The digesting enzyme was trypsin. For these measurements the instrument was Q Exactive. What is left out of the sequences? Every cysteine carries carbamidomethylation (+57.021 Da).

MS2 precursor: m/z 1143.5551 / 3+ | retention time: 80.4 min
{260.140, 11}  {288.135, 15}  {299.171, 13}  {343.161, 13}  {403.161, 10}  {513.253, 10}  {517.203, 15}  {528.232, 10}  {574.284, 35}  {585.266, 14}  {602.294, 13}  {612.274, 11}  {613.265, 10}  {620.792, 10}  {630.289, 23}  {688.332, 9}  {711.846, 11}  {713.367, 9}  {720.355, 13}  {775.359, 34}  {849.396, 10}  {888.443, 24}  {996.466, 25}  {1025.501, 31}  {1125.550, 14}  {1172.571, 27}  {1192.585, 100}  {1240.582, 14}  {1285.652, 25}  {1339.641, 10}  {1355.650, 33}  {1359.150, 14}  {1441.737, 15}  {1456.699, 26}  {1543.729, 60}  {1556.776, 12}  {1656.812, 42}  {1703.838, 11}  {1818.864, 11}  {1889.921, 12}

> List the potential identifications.
NALDGNKPDTVDVTVADFDGVLFHISNPNSEK
Match confidence: confident, 99%
Alternative assignments: n/a

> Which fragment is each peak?
574.284 is y5; 775.359 is y7; 1025.501 is y9; 1172.571 is y10; 1285.652 is y11; 888.443 is y8; 1441.737 is y13; 1125.550 is b11; 585.266 is b6; 1240.582 is b12; 299.171 is b3; 1889.921 is y17; 1556.776 is y14; 1818.864 is y16; 612.274 is b12-NH3 2+; 711.846 is b14-H2O 2+; 1703.838 is y15; 620.792 is b12 2+; 528.232 is int PDTVD; 1339.641 is b13; 513.253 is y9 2+; 688.332 is y6

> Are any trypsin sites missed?
None present.